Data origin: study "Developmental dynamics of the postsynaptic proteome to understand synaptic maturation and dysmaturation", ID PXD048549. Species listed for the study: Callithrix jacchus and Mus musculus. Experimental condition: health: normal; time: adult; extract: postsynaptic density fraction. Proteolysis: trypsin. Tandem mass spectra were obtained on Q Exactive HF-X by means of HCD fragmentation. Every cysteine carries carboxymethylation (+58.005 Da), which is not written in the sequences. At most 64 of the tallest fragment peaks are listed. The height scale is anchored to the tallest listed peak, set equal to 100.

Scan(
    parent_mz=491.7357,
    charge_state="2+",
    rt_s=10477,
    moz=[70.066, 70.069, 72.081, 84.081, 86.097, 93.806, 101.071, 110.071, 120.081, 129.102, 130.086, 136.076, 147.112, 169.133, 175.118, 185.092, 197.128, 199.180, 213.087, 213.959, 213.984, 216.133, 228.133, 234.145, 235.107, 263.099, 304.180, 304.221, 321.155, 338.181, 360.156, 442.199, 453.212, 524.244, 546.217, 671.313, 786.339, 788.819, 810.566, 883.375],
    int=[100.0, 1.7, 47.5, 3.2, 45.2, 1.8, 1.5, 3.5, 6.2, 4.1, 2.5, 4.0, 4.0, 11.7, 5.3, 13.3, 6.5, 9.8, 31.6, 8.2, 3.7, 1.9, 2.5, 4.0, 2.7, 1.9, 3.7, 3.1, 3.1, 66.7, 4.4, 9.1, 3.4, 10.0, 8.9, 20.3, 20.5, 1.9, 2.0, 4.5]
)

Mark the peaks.
70.07 immonium P | 72.08 immonium V | 120.08 immonium F | 136.08 immonium Y | 169.13 a2 | 175.12 y1 | 185.09 internal PD-CO | 197.13 b2 | 213.09 internal PD | 321.16 y2-NH3 | 338.18 y2 | 360.16 internal PDF | 442.20 y7++ | 453.21 y3 | 524.24 y4 | 546.22 internal PDFAD | 671.31 y5 | 786.34 y6

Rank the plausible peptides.
#1 VPDFADYR	99%

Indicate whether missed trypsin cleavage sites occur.
No, none.

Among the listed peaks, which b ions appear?
b2.